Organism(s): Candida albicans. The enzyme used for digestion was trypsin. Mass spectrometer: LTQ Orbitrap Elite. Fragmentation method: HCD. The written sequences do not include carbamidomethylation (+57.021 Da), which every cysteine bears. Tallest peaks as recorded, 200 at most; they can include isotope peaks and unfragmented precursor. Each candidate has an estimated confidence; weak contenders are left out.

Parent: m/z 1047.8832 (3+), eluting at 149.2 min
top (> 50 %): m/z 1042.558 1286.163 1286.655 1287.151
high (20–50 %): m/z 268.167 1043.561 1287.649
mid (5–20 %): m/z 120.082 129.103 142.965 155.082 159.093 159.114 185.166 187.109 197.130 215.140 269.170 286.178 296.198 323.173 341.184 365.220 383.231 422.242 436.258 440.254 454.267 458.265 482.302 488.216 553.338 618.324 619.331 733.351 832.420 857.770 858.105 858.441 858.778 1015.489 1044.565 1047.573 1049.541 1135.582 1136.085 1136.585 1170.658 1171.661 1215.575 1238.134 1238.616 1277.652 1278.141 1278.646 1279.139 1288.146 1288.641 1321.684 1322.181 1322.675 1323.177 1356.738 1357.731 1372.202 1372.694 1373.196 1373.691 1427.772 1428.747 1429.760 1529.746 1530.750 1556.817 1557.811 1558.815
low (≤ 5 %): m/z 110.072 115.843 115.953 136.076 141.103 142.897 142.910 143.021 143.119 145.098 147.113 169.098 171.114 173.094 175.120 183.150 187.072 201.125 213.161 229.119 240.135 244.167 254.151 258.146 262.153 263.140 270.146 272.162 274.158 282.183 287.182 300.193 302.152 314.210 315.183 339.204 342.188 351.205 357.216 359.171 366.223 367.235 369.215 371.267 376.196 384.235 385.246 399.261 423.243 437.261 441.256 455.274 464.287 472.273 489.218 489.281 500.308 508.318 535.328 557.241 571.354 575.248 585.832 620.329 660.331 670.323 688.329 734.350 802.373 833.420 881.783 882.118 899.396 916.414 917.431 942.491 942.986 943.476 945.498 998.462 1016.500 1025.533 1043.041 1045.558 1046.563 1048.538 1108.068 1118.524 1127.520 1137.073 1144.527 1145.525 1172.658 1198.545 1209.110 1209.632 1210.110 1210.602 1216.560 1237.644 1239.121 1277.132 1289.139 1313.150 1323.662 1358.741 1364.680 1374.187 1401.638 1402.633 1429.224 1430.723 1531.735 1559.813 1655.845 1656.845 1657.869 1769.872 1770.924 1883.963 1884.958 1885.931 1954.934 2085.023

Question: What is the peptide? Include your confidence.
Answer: VSVITAPGFGESINNVEAWKPIVDEINSR [99%]

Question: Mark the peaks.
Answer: y1 (175.120), y2 (262.153), y3 (376.196), y4 (489.281), y5 (618.324), y6 (733.351), y7 (832.420), y8 (945.498), y9 (1042.558), y10 (1170.658), y10 2+ (585.832), y11 (1356.738), y12 (1427.772), y13 (1556.817), y16 (1883.963), y16 2+ (942.491), y20 2+ (1135.582), y21 2+ (1209.110), y23 2+ (1286.163), y24 2+ (1321.684), y25 2+ (1372.202), y26 2+ (1428.747), b2 (187.109), b3 (286.178), b4 (399.261), b5 (500.308), b6 (571.354), y3-NH3 (359.171), y9-NH3 (1025.533), y23-NH3 2+ (1277.652), y24-NH3 2+ (1313.150), b2-H2O (169.098), b3-H2O (268.167), b5-H2O (482.302), b6-H2O (553.338), a2 (159.114), a4 (371.267), internal TA-CO (145.098), internal PG (155.082), internal TA (173.094), internal VI-CO (185.166), internal GE (187.072), internal IT-H2O (197.130), internal SI (201.125), internal VI (213.161), internal IT (215.140), internal VE (229.119), internal TAP (270.146), internal SVI-H2O (282.183), internal VIT-H2O (296.198), internal SVI (300.193), internal PGF (302.152), internal VIT (314.210), internal WK (315.183), internal ITAP (383.231), internal VITA (385.246), internal PGFGE (488.216), internal PGFGES (575.248), imm. F (120.082), imm. W (159.093), b3-H2O 13C (269.170), b3 13C (287.182), internal ITAP 13C (384.235), internal PGFGE 13C (489.218), y5 13C (619.331), y5 13C2 (620.329), y6 13C (734.350), y7 13C (833.420), y16 2+ 13C (942.986), y9 13C (1043.561), y9 13C2 (1044.565), y20 2+ 13C (1136.085), y20 2+ 13C2 (1136.585), y10 13C (1171.661), y10 13C2 (1172.658), y23 2+ 13C (1286.655), y23 2+ 13C2 (1287.151), y23 2+ 13C3 (1287.649), y24 2+ 13C (1322.181), y24 2+ 13C2 (1322.675), y24 2+ 13C3 (1323.177), y11 13C (1357.731), y11 13C2 (1358.741), y25 2+ 13C (1372.694), y25 2+ 13C2 (1373.196), y25 2+ 13C3 (1373.691), y13 13C (1557.811), y13 13C2 (1558.815), y13 13C3 (1559.813), y16 13C (1884.958)

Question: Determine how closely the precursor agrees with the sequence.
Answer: The theoretical value, m/z 1047.8787, yields a relative error of +4.3 ppm.

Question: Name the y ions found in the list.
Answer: y1, y2, y3, y4, y5, y6, y7, y8, y9, y10, y11, y12, y13, y16, y20, y21, y23, y24, y25 and y26.

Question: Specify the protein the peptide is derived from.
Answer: Cell division control protein 3 (CDC3, P39826), residues 98 to 126; it is shared, with other genes numbering 1.